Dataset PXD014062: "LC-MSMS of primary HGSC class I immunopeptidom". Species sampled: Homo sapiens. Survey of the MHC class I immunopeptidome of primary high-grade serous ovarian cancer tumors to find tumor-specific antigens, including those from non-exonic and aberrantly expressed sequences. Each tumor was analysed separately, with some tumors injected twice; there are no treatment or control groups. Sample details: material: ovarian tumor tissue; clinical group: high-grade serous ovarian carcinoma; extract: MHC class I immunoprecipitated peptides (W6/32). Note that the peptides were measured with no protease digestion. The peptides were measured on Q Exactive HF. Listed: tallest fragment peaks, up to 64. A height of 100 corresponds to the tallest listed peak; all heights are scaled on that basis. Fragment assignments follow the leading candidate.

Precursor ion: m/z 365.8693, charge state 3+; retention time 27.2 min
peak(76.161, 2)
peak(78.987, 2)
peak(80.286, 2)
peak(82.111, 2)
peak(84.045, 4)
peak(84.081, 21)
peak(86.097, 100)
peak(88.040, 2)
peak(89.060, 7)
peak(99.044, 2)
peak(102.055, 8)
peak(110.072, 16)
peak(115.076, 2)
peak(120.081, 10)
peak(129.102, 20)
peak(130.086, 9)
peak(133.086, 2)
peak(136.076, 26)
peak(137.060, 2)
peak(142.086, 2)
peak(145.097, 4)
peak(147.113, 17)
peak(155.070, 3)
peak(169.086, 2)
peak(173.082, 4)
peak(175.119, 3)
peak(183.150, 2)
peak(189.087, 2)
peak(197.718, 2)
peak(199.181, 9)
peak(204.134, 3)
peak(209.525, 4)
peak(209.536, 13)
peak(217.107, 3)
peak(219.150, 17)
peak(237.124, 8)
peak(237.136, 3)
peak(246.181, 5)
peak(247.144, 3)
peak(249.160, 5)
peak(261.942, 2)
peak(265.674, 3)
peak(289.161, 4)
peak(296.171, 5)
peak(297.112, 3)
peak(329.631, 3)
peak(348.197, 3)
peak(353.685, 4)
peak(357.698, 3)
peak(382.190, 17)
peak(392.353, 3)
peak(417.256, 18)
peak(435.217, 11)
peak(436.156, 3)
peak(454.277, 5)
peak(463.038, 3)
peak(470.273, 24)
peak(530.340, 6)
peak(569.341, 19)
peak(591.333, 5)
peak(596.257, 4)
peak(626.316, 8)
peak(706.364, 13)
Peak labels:
147.113 → y_1 +K
246.181 → y_2 +V
454.277 → y_4 +AH
591.333 → y_5 +H
296.171 → y_5²⁺
706.364 → y_6 +D
353.685 → y_6²⁺
435.217 → y_7²⁺ +Y
129.102 → y_1-H2O
130.086 → y_1-NH3
199.181 → a_2
237.136 → int(HV)
84.081 → K-NH3 immonium
86.097 → L/I immonium
88.040 → D immonium
110.072 → H immonium
136.076 → Y immonium
Best candidate: ILYDHAHVK
How sure: very strong, 99%
Other candidates: none
Modified residues: none; Formula: C51H78N14O13; Monoisotopic mass: 1094.5873 Da; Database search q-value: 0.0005; Measured neutral mass: 1094.586 Da; Order taken from the database: A6-H7